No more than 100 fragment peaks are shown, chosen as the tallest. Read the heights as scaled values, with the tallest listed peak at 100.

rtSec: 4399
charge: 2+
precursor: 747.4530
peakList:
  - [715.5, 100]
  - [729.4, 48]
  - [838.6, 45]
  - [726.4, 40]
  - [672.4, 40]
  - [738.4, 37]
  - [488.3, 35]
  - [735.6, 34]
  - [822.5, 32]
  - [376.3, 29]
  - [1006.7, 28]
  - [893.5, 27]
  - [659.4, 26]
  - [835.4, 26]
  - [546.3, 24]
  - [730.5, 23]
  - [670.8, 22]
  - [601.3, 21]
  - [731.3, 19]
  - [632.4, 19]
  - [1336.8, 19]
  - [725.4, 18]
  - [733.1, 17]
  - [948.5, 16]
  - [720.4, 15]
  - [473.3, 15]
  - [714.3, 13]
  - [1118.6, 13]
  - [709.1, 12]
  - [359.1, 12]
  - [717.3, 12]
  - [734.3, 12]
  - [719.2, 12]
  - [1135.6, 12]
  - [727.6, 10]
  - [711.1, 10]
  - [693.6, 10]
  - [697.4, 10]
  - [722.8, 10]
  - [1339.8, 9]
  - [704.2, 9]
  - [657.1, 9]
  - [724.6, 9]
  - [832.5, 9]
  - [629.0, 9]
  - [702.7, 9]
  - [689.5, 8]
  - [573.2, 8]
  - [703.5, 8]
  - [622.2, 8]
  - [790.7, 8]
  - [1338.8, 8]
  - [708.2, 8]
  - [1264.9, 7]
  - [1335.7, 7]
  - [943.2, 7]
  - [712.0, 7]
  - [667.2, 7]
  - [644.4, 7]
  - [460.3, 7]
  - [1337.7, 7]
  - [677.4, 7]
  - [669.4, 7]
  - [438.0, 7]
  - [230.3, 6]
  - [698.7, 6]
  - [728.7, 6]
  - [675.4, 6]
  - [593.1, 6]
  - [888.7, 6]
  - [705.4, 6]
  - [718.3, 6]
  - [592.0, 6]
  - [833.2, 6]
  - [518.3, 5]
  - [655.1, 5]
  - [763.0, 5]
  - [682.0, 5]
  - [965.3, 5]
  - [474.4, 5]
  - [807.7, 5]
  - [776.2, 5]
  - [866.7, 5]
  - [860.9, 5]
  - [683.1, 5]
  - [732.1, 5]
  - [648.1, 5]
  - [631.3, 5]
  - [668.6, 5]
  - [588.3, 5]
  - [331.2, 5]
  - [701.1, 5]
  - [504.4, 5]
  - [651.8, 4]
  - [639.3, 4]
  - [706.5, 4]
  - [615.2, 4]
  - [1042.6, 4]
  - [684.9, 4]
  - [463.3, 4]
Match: (+229.16)-EELAYLK(+42.01)K(+229.16) (confidence 99%)
Modified residues: a TMT 6/10/11-plex tag on the N-terminus, acetylation on K7 and a TMT 6/10/11-plex tag on K8 | Precursor error: +0.5 ppm | Matched intensity: 31% | Bond coverage: 7 of 7 | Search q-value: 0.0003
Ion assignments:
a1 331.2
b1 359.1
y1 376.3
a2 460.3
b2 488.3
y2 546.3
a3 573.2
b3 601.3
a4 644.4
y3 659.4
b4 672.4
parent-H2O(2+) 738.4
y4 822.5
b5 835.4
y5 893.5
b6 948.5
y6 1006.7
b7 1118.6
y7 1135.6

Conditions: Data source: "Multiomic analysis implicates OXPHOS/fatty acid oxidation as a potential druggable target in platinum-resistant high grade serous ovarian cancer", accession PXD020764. Origin (species): Homo sapiens. Sample conditions: material: cells; health: high grade serous ovarian cancer; extract: acetyl-lysine peptide enrichment (acetylome); multiplexed conditions: cell line pairs (platinum-sensitive and resistant), carboplatin 8 h, 24 h or vehicle, plus bridge channel. Digested with trypsin. The instrument was Orbitrap Fusion, and the fragmentation method was CID. Low-resolution MS/MS; allow 0.5 m/z on fragment masses.